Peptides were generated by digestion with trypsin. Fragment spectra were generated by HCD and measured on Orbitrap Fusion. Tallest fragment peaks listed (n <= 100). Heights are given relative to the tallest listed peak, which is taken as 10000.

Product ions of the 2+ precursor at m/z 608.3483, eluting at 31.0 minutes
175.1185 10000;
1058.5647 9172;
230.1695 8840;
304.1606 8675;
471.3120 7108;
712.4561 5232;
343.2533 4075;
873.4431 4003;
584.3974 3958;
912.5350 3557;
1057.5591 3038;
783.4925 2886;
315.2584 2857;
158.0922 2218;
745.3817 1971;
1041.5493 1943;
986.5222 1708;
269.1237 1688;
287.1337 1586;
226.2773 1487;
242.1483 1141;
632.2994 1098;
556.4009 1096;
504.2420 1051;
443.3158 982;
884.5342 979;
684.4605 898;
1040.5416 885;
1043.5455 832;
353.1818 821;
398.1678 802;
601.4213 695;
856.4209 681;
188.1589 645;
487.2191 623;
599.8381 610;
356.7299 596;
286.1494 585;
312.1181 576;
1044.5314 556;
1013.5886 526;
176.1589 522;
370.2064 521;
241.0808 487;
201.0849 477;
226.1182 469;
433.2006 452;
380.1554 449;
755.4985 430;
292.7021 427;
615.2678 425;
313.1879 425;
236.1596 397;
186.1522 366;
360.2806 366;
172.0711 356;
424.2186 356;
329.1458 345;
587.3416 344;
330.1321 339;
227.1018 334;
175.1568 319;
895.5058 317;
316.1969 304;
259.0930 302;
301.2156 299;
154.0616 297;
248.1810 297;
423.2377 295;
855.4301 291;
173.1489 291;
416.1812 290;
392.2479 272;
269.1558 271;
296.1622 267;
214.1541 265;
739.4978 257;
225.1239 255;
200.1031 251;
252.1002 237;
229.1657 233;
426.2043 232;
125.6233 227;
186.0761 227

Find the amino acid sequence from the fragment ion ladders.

Since the precursor at m/z 608.3483 has charge 2+, its neutral mass is 1214.682 Da.

y ladder from the C-terminus, baseline water + proton = 19.018:
y1 175.1185: +156.1007 = R
y2 304.1606: +129.0421 = E
y3 433.2006: +129.0400 = E
y4 504.2420: +71.0414 = A
y5 632.2994: +128.0574 = Q
y6 745.3817: +113.0823 = L/I
y7 873.4431: +128.0614 = Q
MH+ minus the last y ion: 342.25 = L/I with the terminal +229.16

Start at 1.007 (a proton) and follow the b series from the N-terminus:
b1 343.2533: +342.2460 = L/I with the terminal +229.16
b2 471.3120: +128.0587 = Q
b3 584.3974: +113.0854 = L/I
b4 712.4561: +128.0587 = Q
b5 783.4925: +71.0364 = A
b6 912.5350: +129.0425 = E
Difference between MH+ less water and the last b ion: 285.14 = maybe E + R, or V + W; order not shown

Calculated mass 1214.682 Da; matched peptide (+229.16)-LQLQAEER. The steps do not tell L from I, so the letters chosen there are not shown by the ladders.

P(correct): 99%
Fragment ions:
175.12,y1
304.16,y2
433.20,y3
504.24,y4
632.30,y5
745.38,y6
873.44,y7
343.25,b1
471.31,b2
584.40,b3
712.46,b4
783.49,b5
912.54,b6
158.09,y1-NH3
286.15,y2-H2O
287.13,y2-NH3
416.18,y3-NH3
487.22,y4-NH3
615.27,y5-NH3
855.43,y7-H2O
856.42,y7-NH3
895.51,b6-NH3
315.26,a1
443.32,a2
556.40,a3
684.46,a4
755.50,a5
884.53,a6
599.84,p-NH3²⁺
200.10,QA internal
201.08,AE internal
214.15,QL-CO internal
241.08,EE-H2O internal
242.15,QL internal
259.09,EE internal
312.12,AEE-H2O internal
313.19,LQA internal
329.15,QAE internal
330.13,AEE internal
370.21,QLQ internal
230.17,intact tag